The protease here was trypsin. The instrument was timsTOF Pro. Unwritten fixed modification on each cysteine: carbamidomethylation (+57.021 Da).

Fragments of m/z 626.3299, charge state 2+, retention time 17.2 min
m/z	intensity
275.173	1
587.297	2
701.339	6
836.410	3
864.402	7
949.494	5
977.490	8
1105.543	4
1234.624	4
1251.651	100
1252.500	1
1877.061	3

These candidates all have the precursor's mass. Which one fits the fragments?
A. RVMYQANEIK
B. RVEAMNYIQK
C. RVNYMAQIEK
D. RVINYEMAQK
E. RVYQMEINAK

(B)

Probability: 99%
Annotation:
275.173  y2
587.297  b5
701.339  b6
836.410  a7
864.402  b7
949.494  a8
977.490  b8
1105.543  b9
1251.651  precursor